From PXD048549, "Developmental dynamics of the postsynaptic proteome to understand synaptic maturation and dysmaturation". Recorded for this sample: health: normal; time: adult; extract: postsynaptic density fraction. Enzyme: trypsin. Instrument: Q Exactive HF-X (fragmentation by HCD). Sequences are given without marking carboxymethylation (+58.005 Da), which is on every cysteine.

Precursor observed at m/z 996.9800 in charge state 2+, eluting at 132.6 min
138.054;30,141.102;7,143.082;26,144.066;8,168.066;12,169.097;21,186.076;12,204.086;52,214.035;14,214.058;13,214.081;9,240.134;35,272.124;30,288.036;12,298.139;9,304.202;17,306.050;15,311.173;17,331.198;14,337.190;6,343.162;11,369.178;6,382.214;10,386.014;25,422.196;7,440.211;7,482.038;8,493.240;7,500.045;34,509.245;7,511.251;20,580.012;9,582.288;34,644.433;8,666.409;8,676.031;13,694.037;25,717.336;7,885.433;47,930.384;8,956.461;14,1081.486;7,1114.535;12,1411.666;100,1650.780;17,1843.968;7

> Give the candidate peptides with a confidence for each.
- AAEAPAAPAESAAPAAGEEPSK - 99%

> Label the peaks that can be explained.
internal-AP-CO at 141.102, b2 at 143.082, internal-AP at 169.097, internal-APA at 240.134, b3 at 272.124, internal-EAP at 298.139, internal-APAA at 311.173, y3 at 331.198, b4 at 343.162, internal-AEAP at 369.178, b5-H2O at 422.196, b5 at 440.211, b6-H2O at 493.240, b6 at 511.251, b7 at 582.288, y7 at 717.336, y9 at 885.433, y10 at 956.461, y12 at 1114.535, y15 at 1411.666, y18 at 1650.780

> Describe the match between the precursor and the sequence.
The m/z should be 996.9791 in theory, so the error is +0.9 ppm.

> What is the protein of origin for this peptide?
Brain acid soluble protein 1 (BASP1, U3DDQ2, Callithrix jacchus), residues 124 to 145.

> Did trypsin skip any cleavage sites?
It has none.